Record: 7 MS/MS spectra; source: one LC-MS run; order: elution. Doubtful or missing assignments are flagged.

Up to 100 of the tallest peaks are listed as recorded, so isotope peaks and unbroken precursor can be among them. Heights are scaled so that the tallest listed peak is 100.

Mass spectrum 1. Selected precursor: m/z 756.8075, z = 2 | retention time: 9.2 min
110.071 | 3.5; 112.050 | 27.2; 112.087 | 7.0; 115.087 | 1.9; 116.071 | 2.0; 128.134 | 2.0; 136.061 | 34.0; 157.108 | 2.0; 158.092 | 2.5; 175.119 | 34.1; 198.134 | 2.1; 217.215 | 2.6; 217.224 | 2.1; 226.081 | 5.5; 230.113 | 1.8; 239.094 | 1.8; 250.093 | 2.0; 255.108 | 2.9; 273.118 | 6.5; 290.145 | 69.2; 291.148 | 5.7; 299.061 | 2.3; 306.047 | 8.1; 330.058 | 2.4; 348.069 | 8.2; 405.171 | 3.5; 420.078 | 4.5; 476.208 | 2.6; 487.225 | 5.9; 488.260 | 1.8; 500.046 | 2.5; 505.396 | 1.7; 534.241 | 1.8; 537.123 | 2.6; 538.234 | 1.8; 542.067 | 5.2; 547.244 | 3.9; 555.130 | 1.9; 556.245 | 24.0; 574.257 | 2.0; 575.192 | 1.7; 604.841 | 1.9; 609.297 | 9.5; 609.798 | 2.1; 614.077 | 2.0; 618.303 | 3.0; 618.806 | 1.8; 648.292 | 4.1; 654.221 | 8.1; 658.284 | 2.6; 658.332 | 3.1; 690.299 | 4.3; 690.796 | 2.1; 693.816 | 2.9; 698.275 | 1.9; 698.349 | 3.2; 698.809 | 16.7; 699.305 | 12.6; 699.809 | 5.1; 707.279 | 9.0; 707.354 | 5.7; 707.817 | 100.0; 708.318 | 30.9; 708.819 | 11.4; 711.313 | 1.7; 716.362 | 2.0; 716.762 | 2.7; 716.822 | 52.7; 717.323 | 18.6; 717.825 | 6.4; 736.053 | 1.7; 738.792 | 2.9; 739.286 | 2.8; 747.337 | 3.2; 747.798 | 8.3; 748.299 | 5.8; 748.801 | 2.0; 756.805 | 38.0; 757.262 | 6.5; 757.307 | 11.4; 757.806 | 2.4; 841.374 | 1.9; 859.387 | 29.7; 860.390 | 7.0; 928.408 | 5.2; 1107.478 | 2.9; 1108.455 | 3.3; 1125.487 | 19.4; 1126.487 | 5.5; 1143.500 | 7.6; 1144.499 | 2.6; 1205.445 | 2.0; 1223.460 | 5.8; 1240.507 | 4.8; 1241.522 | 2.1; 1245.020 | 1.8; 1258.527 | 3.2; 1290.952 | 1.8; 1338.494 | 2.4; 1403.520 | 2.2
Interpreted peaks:
y1 +R 175.119
y2 +D 290.145
y3 +D 405.171
y4 +A 476.208
y5 +A 547.244
y6 +T 648.292
y8 +PN 859.387
b4 487.225
b5 +S(ph) 654.221
b11 1223.460
b12 +D 1338.494
y1-H2O 157.108
y1-NH3 158.092
y2-NH3 273.118
y8-H2O 841.374
y9-H3PO4 928.408
b5-H3PO4 556.245
b11-H3PO4 1125.487
b11-H2O 1205.445
b12-H3PO4 1240.507
parent-H3PO4²⁺ 707.817
parent-H2O²⁺ 747.798
parent²⁺ 756.805
R-NH3 immonium 112.087
reporter ion 128.134
y2 iso1 291.148
parent-H3PO4²⁺ iso1 708.318
parent-H3PO4²⁺ iso2 708.819
parent-H2O²⁺ iso1 748.299
parent-H2O²⁺ iso2 748.801
parent²⁺ iso1 757.307
parent²⁺ iso2 757.806
y8 iso1 860.390
b11-H3PO4 iso1 1126.487
Call: (ac)-SSNRS(ph)PNTAADDR (99%)
Residues the ladder does not order: S1-R4, P6-N7

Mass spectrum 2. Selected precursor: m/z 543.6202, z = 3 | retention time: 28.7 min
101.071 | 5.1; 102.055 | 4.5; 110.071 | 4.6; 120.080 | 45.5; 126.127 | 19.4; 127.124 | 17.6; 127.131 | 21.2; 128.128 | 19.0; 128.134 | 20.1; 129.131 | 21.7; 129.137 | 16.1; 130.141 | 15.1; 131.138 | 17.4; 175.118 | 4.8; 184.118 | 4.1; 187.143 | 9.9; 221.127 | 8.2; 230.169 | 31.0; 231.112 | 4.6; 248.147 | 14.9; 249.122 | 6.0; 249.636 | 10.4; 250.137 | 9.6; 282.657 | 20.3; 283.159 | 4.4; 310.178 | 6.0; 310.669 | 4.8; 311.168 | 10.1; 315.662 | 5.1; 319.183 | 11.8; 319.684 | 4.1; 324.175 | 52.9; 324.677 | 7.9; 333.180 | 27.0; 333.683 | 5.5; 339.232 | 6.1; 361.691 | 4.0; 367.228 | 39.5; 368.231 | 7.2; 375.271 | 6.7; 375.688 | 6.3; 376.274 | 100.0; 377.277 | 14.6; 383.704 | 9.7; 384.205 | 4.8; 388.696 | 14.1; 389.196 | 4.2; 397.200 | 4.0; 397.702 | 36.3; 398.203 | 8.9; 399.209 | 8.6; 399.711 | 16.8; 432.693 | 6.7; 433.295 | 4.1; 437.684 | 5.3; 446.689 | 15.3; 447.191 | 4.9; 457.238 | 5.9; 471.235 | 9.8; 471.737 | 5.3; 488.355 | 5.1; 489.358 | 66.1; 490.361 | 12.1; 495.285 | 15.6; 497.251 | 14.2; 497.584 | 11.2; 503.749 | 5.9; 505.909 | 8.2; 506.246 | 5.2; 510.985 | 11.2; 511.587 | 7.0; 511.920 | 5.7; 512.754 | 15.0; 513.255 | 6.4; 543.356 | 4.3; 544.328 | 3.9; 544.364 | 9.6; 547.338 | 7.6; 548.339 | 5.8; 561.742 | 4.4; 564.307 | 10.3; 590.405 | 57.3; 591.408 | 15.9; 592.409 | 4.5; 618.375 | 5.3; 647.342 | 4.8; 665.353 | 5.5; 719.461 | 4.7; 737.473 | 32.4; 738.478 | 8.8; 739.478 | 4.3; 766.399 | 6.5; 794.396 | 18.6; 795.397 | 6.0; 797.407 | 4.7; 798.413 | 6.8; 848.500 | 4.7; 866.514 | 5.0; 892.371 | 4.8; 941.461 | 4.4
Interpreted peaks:
y1 +K(tmt) 376.274
y2 +I 489.358
y3 +T 590.405
y4 +F 737.473
y5 +E 866.514
b1 +(tmt)-H 367.228
b1²⁺ 184.118
b2 +Q 495.285
b2²⁺ 248.147
b5 +S(ph)TE 892.371
b5²⁺ 446.689
y4-H2O 719.461
y5-H2O 848.500
b3-H3PO4 564.307
b3-H3PO4²⁺ 282.657
b4-H3PO4 665.353
b4-H3PO4²⁺ 333.180
b5-H3PO4 794.396
b5-H3PO4²⁺ 397.702
b5-H2O²⁺ 437.684
b6-H3PO4 941.461
b6-H3PO4²⁺ 471.235
b7-H2O²⁺ 561.742
a1 339.232
internal FT-CO 221.127
internal FT-H2O 231.112
internal FT 249.122
Q immonium 101.071
E immonium 102.055
H immonium 110.071
F immonium 120.080
tag ion 230.169
reporter ion 126.127
reporter ion 127.124
reporter ion 127.131
reporter ion 128.128
reporter ion 128.134
reporter ion 129.131
reporter ion 129.137
reporter ion 130.141
reporter ion 131.138
b3-H3PO4²⁺ iso1 283.159
b4-H3PO4²⁺ iso1 333.683
b1 iso1 368.231
y1 iso1 377.277
b5-H3PO4²⁺ iso1 398.203
b5²⁺ iso1 447.191
b6-H3PO4²⁺ iso1 471.737
y2 iso1 490.361
y3 iso1 591.408
y3 iso2 592.409
y4 iso1 738.478
y4 iso2 739.478
b5-H3PO4 iso1 795.397
Call: (tmt)-HQS(ph)TEFTIK(tmt) (98%)
Residues the ladder does not order: S3-T4

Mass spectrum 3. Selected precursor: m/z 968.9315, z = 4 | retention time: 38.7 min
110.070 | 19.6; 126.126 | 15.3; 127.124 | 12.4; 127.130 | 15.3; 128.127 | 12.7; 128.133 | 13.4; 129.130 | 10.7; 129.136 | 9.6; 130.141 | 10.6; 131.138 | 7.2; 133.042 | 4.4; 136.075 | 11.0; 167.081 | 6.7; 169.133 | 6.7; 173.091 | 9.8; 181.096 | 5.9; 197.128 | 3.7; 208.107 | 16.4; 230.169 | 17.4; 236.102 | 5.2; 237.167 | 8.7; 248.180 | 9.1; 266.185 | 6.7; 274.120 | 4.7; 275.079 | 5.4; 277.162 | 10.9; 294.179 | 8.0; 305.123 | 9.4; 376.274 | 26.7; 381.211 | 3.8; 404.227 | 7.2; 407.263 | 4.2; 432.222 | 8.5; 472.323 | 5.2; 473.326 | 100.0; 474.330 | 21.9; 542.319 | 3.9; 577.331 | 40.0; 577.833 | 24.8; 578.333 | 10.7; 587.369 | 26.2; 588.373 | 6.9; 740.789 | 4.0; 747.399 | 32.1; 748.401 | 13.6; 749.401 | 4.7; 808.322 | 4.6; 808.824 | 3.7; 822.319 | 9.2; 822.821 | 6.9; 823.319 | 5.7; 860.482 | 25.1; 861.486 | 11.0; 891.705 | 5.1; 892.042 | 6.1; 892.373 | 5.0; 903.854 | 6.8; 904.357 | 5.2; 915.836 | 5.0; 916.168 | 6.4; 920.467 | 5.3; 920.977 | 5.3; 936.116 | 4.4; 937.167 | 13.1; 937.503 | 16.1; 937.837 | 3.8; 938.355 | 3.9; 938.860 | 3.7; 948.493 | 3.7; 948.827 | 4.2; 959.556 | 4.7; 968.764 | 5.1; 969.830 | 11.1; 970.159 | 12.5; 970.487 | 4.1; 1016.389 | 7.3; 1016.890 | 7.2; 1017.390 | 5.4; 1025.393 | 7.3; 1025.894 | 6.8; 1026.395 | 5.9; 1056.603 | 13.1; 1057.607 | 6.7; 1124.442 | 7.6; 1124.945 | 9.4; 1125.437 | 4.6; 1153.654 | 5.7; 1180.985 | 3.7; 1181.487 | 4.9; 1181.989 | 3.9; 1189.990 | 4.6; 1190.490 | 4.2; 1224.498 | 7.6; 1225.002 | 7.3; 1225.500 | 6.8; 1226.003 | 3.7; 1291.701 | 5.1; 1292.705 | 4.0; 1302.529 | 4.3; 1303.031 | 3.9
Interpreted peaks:
y1 +K(tmt) 376.274
y2 +P 473.326
y2²⁺ 237.167
y3 +N 587.369
y4 +C(cam) 747.399
y5 +L 860.482
y6 +V 959.556
y7 +P 1056.603
y8 +P 1153.654
y8²⁺ 577.331
b12²⁺ 740.789
b13²⁺ +Y 822.319
b14²⁺ +Y 903.854
b3-H2O 542.319
b15-H3PO4²⁺ 938.355
b17-H3PO4²⁺ 1025.393
b19-H3PO4²⁺ 1124.442
b20-H3PO4²⁺ 1180.985
b21-H3PO4²⁺ 1224.498
internal PV-CO 169.133
internal PV 197.128
internal LC(cam) 274.120
internal C(cam)N 275.079
internal PPV 294.179
internal SPPV 381.211
internal PPVL 407.263
C(cam) immonium 133.042
Y immonium 136.075
tag ion 230.169
reporter ion 126.126
reporter ion 127.124
reporter ion 127.130
reporter ion 128.127
reporter ion 128.133
reporter ion 129.130
reporter ion 129.136
reporter ion 130.141
reporter ion 131.138
y2 iso1 474.330
y8²⁺ iso1 577.833
y8²⁺ iso2 578.333
y3 iso1 588.373
y4 iso1 748.401
y4 iso2 749.401
b13²⁺ iso1 822.821
b13²⁺ iso2 823.319
y5 iso1 861.486
b14²⁺ iso1 904.357
b15-H3PO4²⁺ iso1 938.860
b17-H3PO4²⁺ iso1 1025.894
b17-H3PO4²⁺ iso2 1026.395
y7 iso1 1057.607
b19-H3PO4²⁺ iso1 1124.945
b20-H3PO4²⁺ iso1 1181.487
b20-H3PO4²⁺ iso2 1181.989
b21-H3PO4²⁺ iso1 1225.002
b21-H3PO4²⁺ iso2 1225.500
b21-H3PO4²⁺ iso3 1226.003
Call: (tmt)-RSSMSSSC(cam)GS(ph)SGYYS(ph)SSPTLSSSPPVLC(cam)NPK(tmt) (10%) / (tmt)-RSSMSSSC(cam)GSS(ph)GYYS(ph)SSPTLSSSPPVLC(cam)NPK(tmt) (10%) / (tmt)-RSSMSSS(ph)C(cam)GSSGYYS(ph)SSPTLSSSPPVLC(cam)NPK(tmt) (5%) / (tmt)-RSSMSS(ph)SC(cam)GSSGYYS(ph)SSPTLSSSPPVLC(cam)NPK(tmt) (5%) / another sequence or form (70%)

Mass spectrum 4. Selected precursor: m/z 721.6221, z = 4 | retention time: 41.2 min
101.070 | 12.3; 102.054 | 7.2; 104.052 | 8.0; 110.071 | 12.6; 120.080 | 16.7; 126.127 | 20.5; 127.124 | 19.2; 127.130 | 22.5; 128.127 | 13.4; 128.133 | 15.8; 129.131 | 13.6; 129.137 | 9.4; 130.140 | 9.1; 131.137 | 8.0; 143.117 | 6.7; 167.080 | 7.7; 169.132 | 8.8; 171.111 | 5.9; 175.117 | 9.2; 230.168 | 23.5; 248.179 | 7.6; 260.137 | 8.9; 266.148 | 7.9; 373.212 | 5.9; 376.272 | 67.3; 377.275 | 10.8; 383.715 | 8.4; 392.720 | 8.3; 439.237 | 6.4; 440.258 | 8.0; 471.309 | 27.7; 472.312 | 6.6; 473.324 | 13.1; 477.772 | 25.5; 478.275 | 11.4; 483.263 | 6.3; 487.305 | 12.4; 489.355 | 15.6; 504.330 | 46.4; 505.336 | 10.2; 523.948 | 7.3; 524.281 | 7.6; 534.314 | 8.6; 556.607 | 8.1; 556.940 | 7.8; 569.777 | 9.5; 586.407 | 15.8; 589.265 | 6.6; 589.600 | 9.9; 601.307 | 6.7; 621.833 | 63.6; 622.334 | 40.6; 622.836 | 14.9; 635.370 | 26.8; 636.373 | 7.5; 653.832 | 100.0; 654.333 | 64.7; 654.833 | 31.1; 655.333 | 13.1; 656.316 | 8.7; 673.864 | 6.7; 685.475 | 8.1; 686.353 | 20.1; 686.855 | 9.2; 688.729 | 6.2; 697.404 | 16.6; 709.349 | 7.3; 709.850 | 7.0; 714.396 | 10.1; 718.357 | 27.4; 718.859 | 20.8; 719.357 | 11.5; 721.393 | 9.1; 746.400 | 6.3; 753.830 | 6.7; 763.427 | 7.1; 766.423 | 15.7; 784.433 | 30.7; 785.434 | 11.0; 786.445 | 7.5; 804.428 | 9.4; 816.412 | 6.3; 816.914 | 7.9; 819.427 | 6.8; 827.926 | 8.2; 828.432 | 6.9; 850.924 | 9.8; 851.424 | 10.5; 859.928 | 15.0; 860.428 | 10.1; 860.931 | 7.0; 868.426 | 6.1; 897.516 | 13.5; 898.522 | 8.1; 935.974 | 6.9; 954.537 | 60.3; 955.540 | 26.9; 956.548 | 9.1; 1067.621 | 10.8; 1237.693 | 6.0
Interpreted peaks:
y1 +R 175.117
y8 868.426
y12²⁺ 653.832
y13²⁺ +E 718.357
b3 +(tmt)-LGA 471.309
b5 +PE 697.404
b6 +S 784.433
b7 +L 897.516
b8 +G 954.537
b9 +I 1067.621
y6-H2O 656.316
y8-CH4SO 804.428
y12-CH4SO²⁺ 621.833
y13-CH4SO²⁺ 686.353
y13-H2O²⁺ 709.349
y15-H3PO4²⁺ 816.412
y16-H3PO4²⁺ 859.928
b6-H2O 766.423
b11-H3PO4 1237.693
internal PGQR 439.237
Q immonium 101.070
E immonium 102.054
M immonium 104.052
tag ion 230.168
reporter ion 126.127
reporter ion 127.124
reporter ion 127.130
reporter ion 128.127
reporter ion 128.133
reporter ion 129.131
reporter ion 129.137
reporter ion 130.140
reporter ion 131.137
b3 iso1 472.312
y12-CH4SO²⁺ iso1 622.334
y12-CH4SO²⁺ iso2 622.836
y12²⁺ iso1 654.333
y12²⁺ iso2 654.833
y12²⁺ iso3 655.333
y13-CH4SO²⁺ iso1 686.855
y13-H2O²⁺ iso1 709.850
y13²⁺ iso1 718.859
y13²⁺ iso2 719.357
b6 iso1 785.434
y15-H3PO4²⁺ iso1 816.914
y16-H3PO4²⁺ iso1 860.428
y16-H3PO4²⁺ iso2 860.931
b7 iso1 898.522
b8 iso1 955.540
b8 iso2 956.548
Call: (tmt)-LGAPESLGIST(ph)LEPGQRPPTM(ox)PPGR (85%) / (tmt)-LGAPESLGIS(ph)TLEPGQRPPTM(ox)PPGR (15%)
Residues the ladder does not order: L1-A3, P4-E5, S10-L12, P14-R17, P18-G24

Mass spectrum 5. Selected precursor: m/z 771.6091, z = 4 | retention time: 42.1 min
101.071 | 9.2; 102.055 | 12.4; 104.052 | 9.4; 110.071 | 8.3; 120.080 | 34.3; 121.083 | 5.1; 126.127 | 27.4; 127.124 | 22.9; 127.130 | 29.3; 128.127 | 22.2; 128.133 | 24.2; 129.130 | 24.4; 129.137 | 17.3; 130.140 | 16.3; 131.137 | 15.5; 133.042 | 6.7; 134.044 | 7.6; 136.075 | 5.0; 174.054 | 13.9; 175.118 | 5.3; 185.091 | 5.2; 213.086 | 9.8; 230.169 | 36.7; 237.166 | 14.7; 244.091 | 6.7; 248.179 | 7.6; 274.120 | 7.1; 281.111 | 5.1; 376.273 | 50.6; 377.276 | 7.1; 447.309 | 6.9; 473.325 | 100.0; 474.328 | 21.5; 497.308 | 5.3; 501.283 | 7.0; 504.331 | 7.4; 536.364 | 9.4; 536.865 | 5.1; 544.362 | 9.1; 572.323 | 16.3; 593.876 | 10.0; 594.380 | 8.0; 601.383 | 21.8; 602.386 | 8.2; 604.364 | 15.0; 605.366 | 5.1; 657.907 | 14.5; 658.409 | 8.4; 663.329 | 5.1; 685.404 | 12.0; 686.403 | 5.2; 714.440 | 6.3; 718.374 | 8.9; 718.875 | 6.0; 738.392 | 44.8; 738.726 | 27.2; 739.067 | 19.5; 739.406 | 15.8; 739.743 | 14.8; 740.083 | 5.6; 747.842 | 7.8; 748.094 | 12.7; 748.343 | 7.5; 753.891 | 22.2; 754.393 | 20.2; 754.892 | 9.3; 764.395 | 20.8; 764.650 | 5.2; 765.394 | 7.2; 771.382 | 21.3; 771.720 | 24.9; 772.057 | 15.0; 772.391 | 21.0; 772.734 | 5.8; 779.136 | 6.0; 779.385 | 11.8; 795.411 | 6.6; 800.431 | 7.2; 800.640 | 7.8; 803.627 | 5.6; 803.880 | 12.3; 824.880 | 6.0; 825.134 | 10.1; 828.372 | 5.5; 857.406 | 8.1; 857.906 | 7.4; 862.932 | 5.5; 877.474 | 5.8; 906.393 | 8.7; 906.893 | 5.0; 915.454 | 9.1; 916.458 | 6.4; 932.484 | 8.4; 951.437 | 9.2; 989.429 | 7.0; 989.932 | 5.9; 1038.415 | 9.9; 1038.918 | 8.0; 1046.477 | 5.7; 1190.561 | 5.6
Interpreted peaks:
y1 +K(tmt) 376.273
y2 +P 473.325
y2²⁺ 237.166
y3 +M 604.364
y4 +C(cam) 764.395
y5 +I 877.474
b4 663.329
b8 951.437
b14²⁺ 828.372
b11-H3PO4 1190.561
b14-H3PO4²⁺ 779.385
b16-H3PO4²⁺ 906.393
b18-H2O²⁺ 1038.415
M immonium 104.052
C(cam) immonium 133.042
tag ion 230.169
reporter ion 126.127
reporter ion 127.124
reporter ion 127.130
reporter ion 128.127
reporter ion 128.133
reporter ion 129.130
reporter ion 129.137
reporter ion 130.140
reporter ion 131.137
y1 iso1 377.276
y2 iso1 474.328
y3 iso1 605.366
y4 iso1 765.394
b16-H3PO4²⁺ iso1 906.893
b18-H2O²⁺ iso1 1038.918
Call: (tmt)-TNSMGSSGLGS(ph)PNRSS(ph)PSIIC(cam)MPK(tmt) (60%) / (tmt)-TNSMGSSGLGS(ph)PNRS(ph)SPSIIC(cam)MPK(tmt) (10%) / another sequence or form (30%)

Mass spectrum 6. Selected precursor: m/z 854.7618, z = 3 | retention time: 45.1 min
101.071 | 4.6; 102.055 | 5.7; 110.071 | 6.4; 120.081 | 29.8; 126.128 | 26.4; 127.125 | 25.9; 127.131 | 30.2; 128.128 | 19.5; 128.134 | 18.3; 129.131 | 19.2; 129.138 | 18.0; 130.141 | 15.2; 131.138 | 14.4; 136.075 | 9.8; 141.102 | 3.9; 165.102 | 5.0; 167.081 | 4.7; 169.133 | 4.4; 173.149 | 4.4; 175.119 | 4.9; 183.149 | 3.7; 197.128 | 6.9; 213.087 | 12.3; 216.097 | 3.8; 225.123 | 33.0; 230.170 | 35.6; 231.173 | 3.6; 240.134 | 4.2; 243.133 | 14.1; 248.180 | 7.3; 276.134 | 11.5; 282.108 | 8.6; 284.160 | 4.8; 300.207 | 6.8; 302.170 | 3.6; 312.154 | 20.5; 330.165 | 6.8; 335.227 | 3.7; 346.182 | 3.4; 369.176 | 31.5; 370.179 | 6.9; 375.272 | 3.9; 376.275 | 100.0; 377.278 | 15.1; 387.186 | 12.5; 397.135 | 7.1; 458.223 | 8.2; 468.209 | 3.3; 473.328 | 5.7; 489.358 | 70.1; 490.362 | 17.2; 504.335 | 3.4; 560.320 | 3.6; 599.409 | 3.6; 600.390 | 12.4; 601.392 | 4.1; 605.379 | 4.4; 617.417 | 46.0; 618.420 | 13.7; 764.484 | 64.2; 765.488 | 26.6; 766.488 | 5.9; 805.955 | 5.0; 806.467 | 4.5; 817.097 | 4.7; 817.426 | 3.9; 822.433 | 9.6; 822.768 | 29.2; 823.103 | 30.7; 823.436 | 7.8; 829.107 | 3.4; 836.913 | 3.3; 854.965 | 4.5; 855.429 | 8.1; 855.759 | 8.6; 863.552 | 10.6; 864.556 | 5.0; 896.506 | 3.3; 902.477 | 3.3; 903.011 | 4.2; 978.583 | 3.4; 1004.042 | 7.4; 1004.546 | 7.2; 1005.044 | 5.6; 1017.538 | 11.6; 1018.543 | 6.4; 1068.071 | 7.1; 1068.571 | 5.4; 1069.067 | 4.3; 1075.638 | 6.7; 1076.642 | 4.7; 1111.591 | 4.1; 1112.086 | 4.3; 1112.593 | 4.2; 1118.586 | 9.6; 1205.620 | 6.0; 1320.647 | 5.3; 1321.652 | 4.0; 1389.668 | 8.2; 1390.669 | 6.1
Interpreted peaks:
y1 +K(tmt) 376.275
y2 +I 489.358
y3 +Q 617.417
y4 +F 764.484
y5 +V 863.552
y6 +D 978.583
y7 +P 1075.638
b2 +(ac)-SL 243.133
b3 +S 330.165
b4 +G 387.186
b5 +A 458.223
b8 +SDK(tmt) 1017.538
b9 +T 1118.586
b10 +S 1205.620
b11 +D 1320.647
y3-H2O 599.409
y3-NH3 600.390
y12-H3PO4²⁺ 903.011
y14-H3PO4²⁺ 1004.042
y16-H3PO4²⁺ 1068.071
y17-H3PO4²⁺ 1111.591
b2-H2O 225.123
b3-H2O 312.154
b4-H2O 369.176
b12-H3PO4 1389.668
a1 102.055
a3 302.170
internal PD 213.087
internal SGA 216.097
internal FQ 276.134
internal SDK(tmt) 560.320
Q immonium 101.071
F immonium 120.081
tag ion 230.170
reporter ion 126.128
reporter ion 127.125
reporter ion 127.131
reporter ion 128.128
reporter ion 128.134
reporter ion 129.131
reporter ion 129.138
reporter ion 130.141
reporter ion 131.138
tag ion iso1 231.173
b4-H2O iso1 370.179
y1 iso1 377.278
y2 iso1 490.362
y3-NH3 iso1 601.392
y3 iso1 618.420
y4 iso1 765.488
y4 iso2 766.488
y5 iso1 864.556
y14-H3PO4²⁺ iso1 1004.546
y14-H3PO4²⁺ iso2 1005.044
b8 iso1 1018.543
y16-H3PO4²⁺ iso1 1068.571
y16-H3PO4²⁺ iso2 1069.067
y7 iso1 1076.642
y17-H3PO4²⁺ iso1 1112.086
y17-H3PO4²⁺ iso2 1112.593
b11 iso1 1321.652
b12-H3PO4 iso1 1390.669
Call: (ac)-SLSGASDK(tmt)TSDS(ph)PDVFQIK(tmt) (99%)
Residues the ladder does not order: S1-L2, S6-K8

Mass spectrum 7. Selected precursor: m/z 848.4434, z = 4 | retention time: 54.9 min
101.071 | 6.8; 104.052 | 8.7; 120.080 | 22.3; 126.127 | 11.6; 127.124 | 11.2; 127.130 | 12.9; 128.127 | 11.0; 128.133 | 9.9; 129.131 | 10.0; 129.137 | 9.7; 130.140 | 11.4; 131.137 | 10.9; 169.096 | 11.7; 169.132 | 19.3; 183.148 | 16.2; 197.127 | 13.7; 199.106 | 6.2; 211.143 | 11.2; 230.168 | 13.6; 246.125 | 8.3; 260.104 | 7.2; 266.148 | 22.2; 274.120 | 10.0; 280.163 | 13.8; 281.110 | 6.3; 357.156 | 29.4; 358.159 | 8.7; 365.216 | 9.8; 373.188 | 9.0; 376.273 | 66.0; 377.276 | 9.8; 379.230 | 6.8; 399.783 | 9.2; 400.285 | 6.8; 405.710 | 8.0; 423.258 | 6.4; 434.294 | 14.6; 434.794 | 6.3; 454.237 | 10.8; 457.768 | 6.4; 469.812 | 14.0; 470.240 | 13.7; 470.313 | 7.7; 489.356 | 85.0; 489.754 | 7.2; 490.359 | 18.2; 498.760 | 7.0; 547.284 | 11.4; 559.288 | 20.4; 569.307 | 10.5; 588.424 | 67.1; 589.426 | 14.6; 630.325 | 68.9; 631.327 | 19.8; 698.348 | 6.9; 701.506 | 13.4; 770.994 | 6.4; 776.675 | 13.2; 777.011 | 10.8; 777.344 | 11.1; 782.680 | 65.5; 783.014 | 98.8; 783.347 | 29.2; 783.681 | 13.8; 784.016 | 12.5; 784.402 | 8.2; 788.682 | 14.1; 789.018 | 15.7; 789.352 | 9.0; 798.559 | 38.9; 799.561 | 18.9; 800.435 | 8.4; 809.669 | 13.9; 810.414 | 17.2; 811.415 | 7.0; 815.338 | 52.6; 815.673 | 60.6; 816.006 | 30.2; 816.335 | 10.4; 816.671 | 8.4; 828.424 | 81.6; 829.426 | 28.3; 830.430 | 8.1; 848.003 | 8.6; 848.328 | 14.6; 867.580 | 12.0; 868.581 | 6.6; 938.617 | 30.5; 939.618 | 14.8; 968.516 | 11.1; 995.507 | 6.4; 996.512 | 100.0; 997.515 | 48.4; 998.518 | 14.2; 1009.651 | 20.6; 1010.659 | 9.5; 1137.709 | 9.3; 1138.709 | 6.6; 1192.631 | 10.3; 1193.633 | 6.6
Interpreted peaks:
y1 +K(tmt) 376.273
y2 +L 489.356
y3 +V 588.424
y4 +I 701.506
y5 +P 798.559
y5²⁺ 399.783
b3 +(tmt)-AEE 559.288
b4 +A 630.325
b6 +PT 828.424
b8 +PA 996.512
b10 +PV 1192.631
y6-H3PO4 867.580
y6-H3PO4²⁺ 434.294
y7-H3PO4 938.617
y7-H3PO4²⁺ 469.812
y8-H3PO4 1009.651
y9-H3PO4 1137.709
b6-H2O 810.414
a6 800.435
a8 968.516
internal AP 169.096
internal PV-CO 169.132
internal PI-CO 183.148
internal PV 197.127
internal PT 199.106
internal PI 211.143
internal C(cam)L-CO 246.125
internal VC(cam) 260.104
internal PAP 266.148
internal C(cam)L 274.120
internal PVC(cam) 357.156
internal VEE 358.159
internal PAPV 365.216
internal VC(cam)L 373.188
internal PVC(cam)L 470.240
internal PVC(cam)LV 569.307
internal PVC(cam)LVE 698.348
Q immonium 101.071
M immonium 104.052
tag ion 230.168
reporter ion 126.127
reporter ion 127.124
reporter ion 127.130
reporter ion 128.127
reporter ion 128.133
reporter ion 129.131
reporter ion 129.137
reporter ion 130.140
reporter ion 131.137
y1 iso1 377.276
y5²⁺ iso1 400.285
y6-H3PO4²⁺ iso1 434.794
y7-H3PO4²⁺ iso1 470.313
y2 iso1 490.359
y3 iso1 589.426
b4 iso1 631.327
y5 iso1 799.561
b6-H2O iso1 811.415
b6 iso1 829.426
b6 iso2 830.430
y6-H3PO4 iso1 868.581
y7-H3PO4 iso1 939.618
b8 iso1 997.515
b8 iso2 998.518
y8-H3PO4 iso1 1010.659
y9-H3PO4 iso1 1138.709
b10 iso1 1193.633
Call: (tmt)-AEEAPTPAPVC(cam)LVEETTMQAAS(ph)PIVLK(tmt) (99%)
Residues the ladder does not order: A1-E3, P5-T6, P7-A8, P9-V10, C11-S22

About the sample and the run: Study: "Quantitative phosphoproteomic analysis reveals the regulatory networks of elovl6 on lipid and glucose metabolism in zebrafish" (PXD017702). The sample analysed here came from Danio rerio. Liver lysis in 8 M urea, trypsin digestion, TMT labelling and pooling, high-pH reverse-phase fractionation into 6 fractions, IMAC phosphopeptide enrichment; nanoLC (EASY-nLC 1000) Q Exactive Plus DDA, HCD. Recorded for this sample: material: liver; extract: IMAC phosphopeptide enrichment; tmt mix: wild type and elovl6 knockout livers. Protease for the digest: trypsin. Peptides were fragmented with HCD and the spectra were recorded on Q Exactive Plus.